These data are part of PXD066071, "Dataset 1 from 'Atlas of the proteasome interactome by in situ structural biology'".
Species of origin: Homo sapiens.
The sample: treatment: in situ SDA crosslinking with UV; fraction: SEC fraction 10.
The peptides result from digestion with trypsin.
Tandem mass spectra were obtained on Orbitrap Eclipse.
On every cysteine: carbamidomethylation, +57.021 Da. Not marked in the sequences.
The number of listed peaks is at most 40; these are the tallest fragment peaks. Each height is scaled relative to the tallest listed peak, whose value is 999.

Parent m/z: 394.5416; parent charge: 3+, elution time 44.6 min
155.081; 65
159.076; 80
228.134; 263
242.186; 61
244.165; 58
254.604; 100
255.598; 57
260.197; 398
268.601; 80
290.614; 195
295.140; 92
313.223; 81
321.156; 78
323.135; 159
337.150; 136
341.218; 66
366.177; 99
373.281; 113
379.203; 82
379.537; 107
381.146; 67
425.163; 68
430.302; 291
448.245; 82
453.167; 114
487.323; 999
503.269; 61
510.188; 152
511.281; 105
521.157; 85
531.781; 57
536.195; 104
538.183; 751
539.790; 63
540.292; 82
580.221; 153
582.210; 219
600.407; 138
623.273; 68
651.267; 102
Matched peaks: 487.323 = y5+, 260.197 = y2+, 430.302 = y4+, 228.134 = LGG internal, 582.210 = b6+, 600.407 = y6+, 373.281 = y3+, 448.245 = y9++, 159.076 = b2+, 341.218 = LGGL internal, 503.269 = y10-H2O++, 242.186 = y2-H2O+, 244.165 = y5++, 531.781 = y11-H2O++
Suggested sequence: TGQAAELGGLLK with an aluminium ion in place of three protons (+23.958 Da); the site is not settled
Assignment confidence: 0.90
Could also be: none found
Protein: 26S proteasome non-ATPase regulatory subunit 11 (PSMD11, O00231) | Location: 60-71 | Measured neutral mass: 1180.603 Da